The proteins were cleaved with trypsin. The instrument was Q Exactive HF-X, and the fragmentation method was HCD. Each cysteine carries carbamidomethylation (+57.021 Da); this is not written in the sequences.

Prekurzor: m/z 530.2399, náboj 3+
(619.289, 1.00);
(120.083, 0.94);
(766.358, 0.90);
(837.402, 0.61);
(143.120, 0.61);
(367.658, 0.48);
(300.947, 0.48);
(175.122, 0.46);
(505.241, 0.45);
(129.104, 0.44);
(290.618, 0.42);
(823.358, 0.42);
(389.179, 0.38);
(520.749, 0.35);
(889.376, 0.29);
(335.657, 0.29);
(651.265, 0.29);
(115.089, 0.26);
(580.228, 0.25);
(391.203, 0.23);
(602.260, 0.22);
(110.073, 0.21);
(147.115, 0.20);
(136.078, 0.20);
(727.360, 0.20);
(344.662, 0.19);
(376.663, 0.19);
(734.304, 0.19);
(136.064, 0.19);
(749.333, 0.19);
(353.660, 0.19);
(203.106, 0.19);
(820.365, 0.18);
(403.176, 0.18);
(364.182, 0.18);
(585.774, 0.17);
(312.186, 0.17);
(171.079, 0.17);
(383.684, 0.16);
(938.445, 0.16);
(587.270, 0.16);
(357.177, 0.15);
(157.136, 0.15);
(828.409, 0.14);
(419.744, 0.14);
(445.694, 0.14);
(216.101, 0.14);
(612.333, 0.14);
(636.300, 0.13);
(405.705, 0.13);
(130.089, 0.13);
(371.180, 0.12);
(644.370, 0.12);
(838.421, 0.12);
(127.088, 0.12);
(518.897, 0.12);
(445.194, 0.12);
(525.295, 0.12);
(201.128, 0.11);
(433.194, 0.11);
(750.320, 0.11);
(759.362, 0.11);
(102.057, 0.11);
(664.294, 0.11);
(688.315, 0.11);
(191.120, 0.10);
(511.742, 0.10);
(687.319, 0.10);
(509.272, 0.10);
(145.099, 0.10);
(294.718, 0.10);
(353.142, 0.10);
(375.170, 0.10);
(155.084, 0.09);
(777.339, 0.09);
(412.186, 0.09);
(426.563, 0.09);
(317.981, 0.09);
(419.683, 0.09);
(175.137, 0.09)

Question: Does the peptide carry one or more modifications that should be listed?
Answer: Yes, as follows: oxidation on M2 and oxidation on M4.

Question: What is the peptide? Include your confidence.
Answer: RM(+15.99)EM(+15.99)ATAFNNSER, secure

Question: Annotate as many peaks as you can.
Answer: 175.122 y1; 391.203 y3; 505.241 y4; 619.289 y5; 766.358 y6; 383.684 y6(2+); 837.402 y7; 938.445 y8; 433.194 b3; 580.228 b4; 290.618 b4(2+); 651.265 b5; 376.663 b6(2+); 823.358 b7; 412.186 b7(2+); 602.260 y5-NH3; 749.333 y6-NH3; 375.170 y6-NH3(2+); 820.365 y7-NH3; 587.270 b5-CH4SO; 688.315 b6-CH4SO; 734.304 b6-H2O; 367.658 b6-H2O(2+); 403.176 b7-H2O(2+); 102.057 E immonium; 120.083 F immonium

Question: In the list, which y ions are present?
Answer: y1, y3, y4, y5, y6, y7 and y8.

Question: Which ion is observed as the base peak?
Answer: The ion at m/z 619.289 is y5, corresponding to the last 5 residues (NNSER), charge 1+.

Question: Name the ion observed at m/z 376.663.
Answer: At m/z 376.663 the ion is b6(2+), which denotes the first 6 residues (RMEMAT), charge 2+.